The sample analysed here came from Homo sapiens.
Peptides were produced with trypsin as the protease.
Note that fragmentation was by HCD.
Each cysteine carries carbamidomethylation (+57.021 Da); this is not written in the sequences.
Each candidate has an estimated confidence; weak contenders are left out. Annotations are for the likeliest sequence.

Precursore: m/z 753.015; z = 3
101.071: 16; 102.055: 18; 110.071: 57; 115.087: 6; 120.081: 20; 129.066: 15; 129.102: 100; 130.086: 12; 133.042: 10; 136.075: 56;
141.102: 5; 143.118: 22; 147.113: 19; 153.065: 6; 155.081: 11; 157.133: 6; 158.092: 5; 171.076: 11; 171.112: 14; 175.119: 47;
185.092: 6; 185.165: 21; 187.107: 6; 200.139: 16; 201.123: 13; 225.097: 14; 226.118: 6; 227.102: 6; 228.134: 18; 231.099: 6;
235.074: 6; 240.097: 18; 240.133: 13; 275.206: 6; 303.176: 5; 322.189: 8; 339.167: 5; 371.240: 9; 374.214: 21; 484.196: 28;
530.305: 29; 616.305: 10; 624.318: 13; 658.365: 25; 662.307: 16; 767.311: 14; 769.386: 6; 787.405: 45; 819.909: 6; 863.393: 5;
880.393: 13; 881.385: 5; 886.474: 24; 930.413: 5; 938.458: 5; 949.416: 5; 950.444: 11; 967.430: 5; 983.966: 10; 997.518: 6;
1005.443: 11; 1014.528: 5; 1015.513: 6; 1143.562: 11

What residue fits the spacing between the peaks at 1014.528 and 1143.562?
Gap: 129.034 | Match: glutamate (E) | Residue mass: 129.043

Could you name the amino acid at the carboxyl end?
Arginine, i.e. R.

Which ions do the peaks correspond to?
mz,ion
175.119,y1 +R
303.176,y2 +Q
374.214,y3 +A
530.305,y5 +GV
658.365,y6 +Q
787.405,y7 +E
886.474,y8 +V
1014.528,y9 +Q
1143.562,y10 +E
225.097,b2 +HS
484.196,b4 +VC
767.311,b7 +PEG
880.393,b8 +L
967.430,b9 +S
158.092,y1-NH3
769.386,y7-H2O
949.416,b9-H2O
228.134,int GVA
101.071,Imm-Q
102.055,Imm-E
110.071,Imm-H
133.042,Imm-C(cam)

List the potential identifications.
{"HSVCPEGLSM[Oxidation]EQVEQGVAQR": "99%"}